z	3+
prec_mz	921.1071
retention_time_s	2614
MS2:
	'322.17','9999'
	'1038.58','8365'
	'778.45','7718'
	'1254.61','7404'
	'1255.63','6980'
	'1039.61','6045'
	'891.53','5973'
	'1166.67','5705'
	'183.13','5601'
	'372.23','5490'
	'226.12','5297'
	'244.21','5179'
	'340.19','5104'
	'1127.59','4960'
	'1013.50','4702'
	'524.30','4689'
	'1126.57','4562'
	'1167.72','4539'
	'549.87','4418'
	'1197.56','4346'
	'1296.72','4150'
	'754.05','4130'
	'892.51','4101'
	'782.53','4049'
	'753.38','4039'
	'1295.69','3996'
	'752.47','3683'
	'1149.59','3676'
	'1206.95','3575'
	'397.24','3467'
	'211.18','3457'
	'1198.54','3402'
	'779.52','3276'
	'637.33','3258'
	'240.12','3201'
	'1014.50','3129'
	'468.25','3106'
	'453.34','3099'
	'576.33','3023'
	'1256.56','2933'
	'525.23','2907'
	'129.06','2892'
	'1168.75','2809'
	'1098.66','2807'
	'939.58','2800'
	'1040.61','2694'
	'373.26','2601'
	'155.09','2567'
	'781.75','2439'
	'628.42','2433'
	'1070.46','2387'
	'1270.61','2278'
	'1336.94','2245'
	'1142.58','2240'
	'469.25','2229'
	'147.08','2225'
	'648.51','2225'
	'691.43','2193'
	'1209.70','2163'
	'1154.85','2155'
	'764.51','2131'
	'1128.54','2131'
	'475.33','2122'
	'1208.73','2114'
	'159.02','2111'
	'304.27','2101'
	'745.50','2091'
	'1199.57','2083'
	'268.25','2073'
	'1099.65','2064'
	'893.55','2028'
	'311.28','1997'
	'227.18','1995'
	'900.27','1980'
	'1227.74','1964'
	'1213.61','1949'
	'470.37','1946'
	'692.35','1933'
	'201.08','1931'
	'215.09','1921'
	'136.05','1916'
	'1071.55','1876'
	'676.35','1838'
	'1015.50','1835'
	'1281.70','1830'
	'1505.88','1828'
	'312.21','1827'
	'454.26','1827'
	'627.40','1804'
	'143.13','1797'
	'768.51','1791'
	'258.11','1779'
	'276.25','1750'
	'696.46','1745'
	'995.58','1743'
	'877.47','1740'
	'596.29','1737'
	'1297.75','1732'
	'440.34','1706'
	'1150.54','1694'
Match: AIHMALDCCGIAGPLEQFISDTCPKK 99%
PTMs: none
Calculated monoisotopic mass: 2760.3107 Da
Explained intensity: 32%
Backbone bonds with an ion: 16 of 25
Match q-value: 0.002
Protein match: CD9 antigen (Cd9, P40240)
Taxon: Mus musculus
Measured neutral mass: 2760.299 Da
Fragment matches:
147.08 y1
304.27 b3-H2O
322.17 b3
372.23 y3
453.34 b4
475.33 y4
524.30 b5
576.33 y5
637.33 b6
648.51 y11++
691.43 y6
752.47 b7
753.38 y13++
778.45 y7
779.52 y7 13C
891.53 y8
892.51 y8 13C
1038.58 y9
1039.61 y9 13C
1166.67 y10
1167.72 y10 13C
1295.69 y11
1505.88 y13

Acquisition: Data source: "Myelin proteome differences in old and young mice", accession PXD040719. organism=Mus musculus. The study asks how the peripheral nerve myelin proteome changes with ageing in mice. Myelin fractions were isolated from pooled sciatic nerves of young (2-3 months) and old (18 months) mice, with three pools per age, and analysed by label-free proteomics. The sample: strain: C57BL/6J; material: sciatic nerve myelin fraction (pooled nerves); extract: myelin isolated by sucrose gradient ultracentrifugation. The peptides come from proteins digested with trypsin. Spectra were recorded on Orbitrap Fusion Lumos using HCD fragmentation. Fragment tolerance: 0.5 m/z.